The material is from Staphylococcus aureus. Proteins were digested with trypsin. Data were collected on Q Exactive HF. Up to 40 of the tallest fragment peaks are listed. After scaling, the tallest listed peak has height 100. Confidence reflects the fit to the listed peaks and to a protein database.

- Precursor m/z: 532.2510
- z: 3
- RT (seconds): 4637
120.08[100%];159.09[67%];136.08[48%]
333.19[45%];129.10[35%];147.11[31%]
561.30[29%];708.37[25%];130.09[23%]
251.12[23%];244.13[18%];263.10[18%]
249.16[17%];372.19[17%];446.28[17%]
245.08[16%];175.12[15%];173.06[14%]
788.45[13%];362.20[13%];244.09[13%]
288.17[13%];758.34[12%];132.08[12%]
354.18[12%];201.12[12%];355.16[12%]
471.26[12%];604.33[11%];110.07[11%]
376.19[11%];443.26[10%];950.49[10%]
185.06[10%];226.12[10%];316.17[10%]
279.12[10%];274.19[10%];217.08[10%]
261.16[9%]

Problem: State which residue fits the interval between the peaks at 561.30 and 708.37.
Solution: Here the gap is 147.07, a match for phenylalanine (F) with its residue mass of 147.07.

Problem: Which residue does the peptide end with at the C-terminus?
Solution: K, lysine.

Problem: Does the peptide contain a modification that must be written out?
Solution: Negative.

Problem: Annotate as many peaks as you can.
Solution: y1+ +K 147.11; y2+ +W 333.19; y3+ +L 446.28; y4+ +D 561.30; y5+ +F 708.37; b2+ +KD 244.13; b3+ +Q 372.19; b4+ +V 471.26; b7+ +GDD 758.34; y1-H2O+ 129.10; y1-NH3+ 130.09; y2-NH3+ 316.17; b2-H2O+ 226.12; b3-H2O+ 354.18; b3-NH3+ 355.16; a4+ 443.26; internal GD 173.06; internal DE-CO 217.08; internal DQ 244.09; internal DE 245.08; internal FD 263.10; internal FDL 376.19; imm(F) 120.08; imm(W) 159.09

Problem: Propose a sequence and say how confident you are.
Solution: KDQVGDDEFDLWK (confidence 99%)

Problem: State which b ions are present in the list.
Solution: b2, b3, b4 and b7.